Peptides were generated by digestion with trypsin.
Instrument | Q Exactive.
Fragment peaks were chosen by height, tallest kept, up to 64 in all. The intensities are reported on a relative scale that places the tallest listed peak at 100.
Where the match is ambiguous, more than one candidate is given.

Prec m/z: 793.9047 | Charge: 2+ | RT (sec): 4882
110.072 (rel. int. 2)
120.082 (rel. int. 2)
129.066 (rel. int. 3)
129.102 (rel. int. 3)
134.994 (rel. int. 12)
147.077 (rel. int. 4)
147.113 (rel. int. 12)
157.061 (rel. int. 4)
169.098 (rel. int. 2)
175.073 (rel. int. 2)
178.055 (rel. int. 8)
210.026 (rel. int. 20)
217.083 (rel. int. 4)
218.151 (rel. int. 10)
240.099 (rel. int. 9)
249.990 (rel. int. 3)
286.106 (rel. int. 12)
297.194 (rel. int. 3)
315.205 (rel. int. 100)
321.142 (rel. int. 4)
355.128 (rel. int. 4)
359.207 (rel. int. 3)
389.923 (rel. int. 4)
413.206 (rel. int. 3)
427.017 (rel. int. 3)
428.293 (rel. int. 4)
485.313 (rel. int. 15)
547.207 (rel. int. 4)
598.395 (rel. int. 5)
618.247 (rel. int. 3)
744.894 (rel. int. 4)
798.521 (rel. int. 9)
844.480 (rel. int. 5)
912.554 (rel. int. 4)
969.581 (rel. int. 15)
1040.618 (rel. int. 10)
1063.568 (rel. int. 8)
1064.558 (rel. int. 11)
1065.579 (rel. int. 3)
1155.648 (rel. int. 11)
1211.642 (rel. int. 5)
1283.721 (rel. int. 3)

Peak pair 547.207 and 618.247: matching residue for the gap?
Gap of 71.040 observed, consistent with residue mass 71.037 for alanine (A).

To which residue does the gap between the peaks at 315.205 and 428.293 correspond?
The match is leucine or isoleucine (L/I): gap 113.088, residue mass 113.084.

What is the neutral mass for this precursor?
Subtract 1.00728 from the m/z and multiply the result by 2: 1585.795 Da.

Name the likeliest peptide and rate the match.
SSEQDAGNSLLGIPAK (prob. 0.99)

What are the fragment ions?
y1 +K at 147.113 | y2 +A at 218.151 | y3 +P at 315.205 | y4 +I at 428.293 | y5 +G at 485.313 | y6 +L at 598.395 | y8 +SL at 798.521 | y9 +N at 912.554 | y10 +G at 969.581 | y11 +A at 1040.618 | y12 +D at 1155.648 | y13 +Q at 1283.721 | b2 +SS at 175.073 | b5 +EQD at 547.207 | b6 +A at 618.247 | y1-H2O at 129.102 | y3-H2O at 297.194 | b2-H2O at 157.061 | b3-H2O at 286.106 | a2 at 147.077 | int(AG) at 129.066 | int(PA) at 169.098 | int(SE) at 217.083

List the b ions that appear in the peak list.
b2, b5 and b6.